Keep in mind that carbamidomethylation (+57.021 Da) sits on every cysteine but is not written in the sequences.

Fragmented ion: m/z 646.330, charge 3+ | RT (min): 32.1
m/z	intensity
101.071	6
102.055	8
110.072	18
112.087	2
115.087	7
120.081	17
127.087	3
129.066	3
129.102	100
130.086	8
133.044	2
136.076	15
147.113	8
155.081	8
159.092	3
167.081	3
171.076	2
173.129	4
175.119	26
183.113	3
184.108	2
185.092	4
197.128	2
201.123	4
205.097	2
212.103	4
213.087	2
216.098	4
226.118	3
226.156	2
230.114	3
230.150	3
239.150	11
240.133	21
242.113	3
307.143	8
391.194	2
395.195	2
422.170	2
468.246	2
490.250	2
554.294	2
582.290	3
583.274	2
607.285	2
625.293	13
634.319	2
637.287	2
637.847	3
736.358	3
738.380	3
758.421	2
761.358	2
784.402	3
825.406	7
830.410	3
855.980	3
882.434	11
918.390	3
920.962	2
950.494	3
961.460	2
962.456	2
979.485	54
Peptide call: QKLDDQTKPGSLSFSER via the M+1 peak - 90%
Modified residues: none | Formula: C82H134N24O30 | Calculated mass: 1934.9698 Da | Cleavages seen: 8 of 16 | Protein's organism: Homo sapiens | Residues whose order the peaks leave open: Q1-T7, S13-F14, S15-E16
Fragment assignments:
101.071	6	a1
102.055	8	immonium E
110.072	18	unknown
112.087	2	immonium R-NH3
115.087	7	unknown
120.081	17	b2-H2O^2
127.087	3	internal PG-CO
129.066	3	unknown
129.102	100	unknown
130.086	8	unknown
133.044	2	unknown
136.076	15	unknown
147.113	8	unknown
155.081	8	internal PG
159.092	3	unknown
167.081	3	unknown
171.076	2	unknown
173.129	4	internal SL-CO
175.119	26	y1
183.113	3	internal SL-H2O
184.108	2	unknown
185.092	4	unknown
197.128	2	unknown
201.123	4	internal SL
205.097	2	unknown
212.103	4	internal QT-H2O
213.087	2	unknown
216.098	4	unknown
226.118	3	unknown
226.156	2	internal KP
230.114	3	internal QT
230.150	3	internal TK
239.150	11	b2-H2O
240.133	21	b2-NH3
242.113	3	internal PGS
307.143	8	unknown
391.194	2	y3
395.195	2	unknown
422.170	2	unknown
468.246	2	b4-NH3
490.250	2	y9^2
554.294	2	y10^2
582.290	3	b5-H2O
583.274	2	b5-NH3
607.285	2	y5-H2O
625.293	13	y5
634.319	2	unknown
637.287	2	unknown
637.847	3	unknown
736.358	3	unknown
738.380	3	y6
758.421	2	unknown
761.358	2	unknown
784.402	3	unknown
825.406	7	y7
830.410	3	unknown
855.980	3	unknown
882.434	11	y8
918.390	3	unknown
920.962	2	unknown
950.494	3	unknown
961.460	2	unknown
962.456	2	y9-NH3
979.485	54	y9

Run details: The sample analysed here came from Homo sapiens. Conditions of this sample: material: fibroblast cells; treatment: interleukin 1-beta; extract: nuclear protein fraction; method: data-dependent LC-MS/MS, Q Exactive, label-free. The proteins were cleaved with trypsin. Method used for fragmentation: HCD.